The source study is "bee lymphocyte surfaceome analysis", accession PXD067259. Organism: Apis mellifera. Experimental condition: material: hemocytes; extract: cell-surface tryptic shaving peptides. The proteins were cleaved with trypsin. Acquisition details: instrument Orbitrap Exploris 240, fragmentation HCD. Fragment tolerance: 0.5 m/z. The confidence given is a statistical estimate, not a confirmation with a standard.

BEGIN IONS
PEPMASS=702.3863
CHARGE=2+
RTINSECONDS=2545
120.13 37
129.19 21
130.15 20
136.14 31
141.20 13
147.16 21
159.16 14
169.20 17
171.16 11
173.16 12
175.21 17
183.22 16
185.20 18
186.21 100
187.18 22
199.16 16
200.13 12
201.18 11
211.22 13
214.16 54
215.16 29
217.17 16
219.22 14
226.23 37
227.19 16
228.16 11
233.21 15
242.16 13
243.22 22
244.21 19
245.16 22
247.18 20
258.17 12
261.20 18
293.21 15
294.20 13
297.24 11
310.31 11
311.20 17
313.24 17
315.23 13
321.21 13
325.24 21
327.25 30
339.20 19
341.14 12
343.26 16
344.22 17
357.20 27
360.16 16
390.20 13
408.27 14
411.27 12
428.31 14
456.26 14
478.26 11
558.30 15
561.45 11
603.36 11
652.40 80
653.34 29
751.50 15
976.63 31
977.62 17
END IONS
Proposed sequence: NVLTPQVPFGGFK 0.99
Formula: C67H102N16O17
Precursor mass error: -2.0 ppm
Intensity explained: 35%
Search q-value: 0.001
From protein: Aldehyde dehydrogenase, mitochondrial (550687, A0A7M7R7A7)
Location: 467-479
Organism: Apis mellifera
Specificity: one end was not made by the enzyme
Peaks accounted for:
| m/z | ion |
|---|---|
| 120.13 | imm(F) |
| 147.16 | y1+ |
| 186.21 | a2+ |
| 214.16 | b2+ |
| 294.20 | y2+ |
| 310.31 | b3-NH3+ |
| 327.25 | b3+ |
| 408.27 | y4+ |
| 411.27 | b4-NH3+ |
| 428.31 | b4+ |
| 652.40 | y6+ |
| 751.50 | y7+ |
| 976.63 | y9+ |
| 977.62 | y9+ M+1 |